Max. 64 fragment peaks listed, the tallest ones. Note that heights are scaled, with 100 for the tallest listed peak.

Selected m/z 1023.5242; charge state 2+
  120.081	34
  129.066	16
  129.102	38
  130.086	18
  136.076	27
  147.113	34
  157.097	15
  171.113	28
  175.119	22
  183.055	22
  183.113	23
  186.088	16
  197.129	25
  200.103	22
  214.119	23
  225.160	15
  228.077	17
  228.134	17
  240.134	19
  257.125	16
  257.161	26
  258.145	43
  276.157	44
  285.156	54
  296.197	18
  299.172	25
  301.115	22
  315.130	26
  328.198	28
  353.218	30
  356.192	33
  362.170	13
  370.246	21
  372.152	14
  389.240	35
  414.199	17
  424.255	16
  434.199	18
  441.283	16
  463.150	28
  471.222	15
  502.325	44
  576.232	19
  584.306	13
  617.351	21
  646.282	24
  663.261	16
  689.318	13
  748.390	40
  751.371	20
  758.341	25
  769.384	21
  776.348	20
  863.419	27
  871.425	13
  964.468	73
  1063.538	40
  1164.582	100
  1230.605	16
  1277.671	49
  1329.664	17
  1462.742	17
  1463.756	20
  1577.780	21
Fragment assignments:
mz,ion
129.066,int(GA)
129.102,y1-H2O
130.086,y1-NH3
147.113,y1
157.097,int(GV)
171.113,b2
186.088,int(GQ)
200.103,int(GAA)
214.119,int(GVG)
228.134,int(VGA)
258.145,y2-H2O
276.157,y2
285.156,int(GVGA)
299.172,int(GQI)
301.115,int(DGQ)
315.130,int(GAAD)
372.152,int(ADGQ)
389.240,y3
414.199,int(DGQI)
463.150,int(TDMD)
502.325,y4
584.306,b7
617.351,y5
748.390,y6
751.371,b9-H2O
769.384,b9
863.419,y7
964.468,y8
1063.538,y9
1164.582,y10
1277.671,y11
1462.742,y13
1463.756,y13 iso1
1577.780,y14
Peptide call: IGVGAADGQITVTDMDLIEK
Confidence: 99%
Runners-up: none
Modifications: none | Theoretical neutral mass: 2045.0351 Da | Precursor error: -0.6 ppm | Explained intensity: 63% | Bond coverage: 14 of 19 | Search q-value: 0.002 | Source protein: E1 ubiquitin-activating enzyme (LOC118269427, A0A2H1X2R9) | Residues: 480-499 | Observed mass: 2045.034 Da | Peptide ends: one end was not made by the enzyme | Residues the ladder does not order: I1-G2, V3-A6, G8-Q9

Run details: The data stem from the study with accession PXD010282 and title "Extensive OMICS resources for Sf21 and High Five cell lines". The study covers Spodoptera frugiperda and Trichoplusia ni. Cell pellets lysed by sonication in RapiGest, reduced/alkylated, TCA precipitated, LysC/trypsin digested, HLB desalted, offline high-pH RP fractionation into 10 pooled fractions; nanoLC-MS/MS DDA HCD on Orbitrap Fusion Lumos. The sample: strain: Sf21; material: cells; extract: tryptic peptides, high pH reversed-phase prefractionated; method: MaxQuant Andromeda peak list, HCD FTMS. Protein cleavage by trypsin. Fragment peaks have been charge-reduced to 1+ wherever their charge could be determined.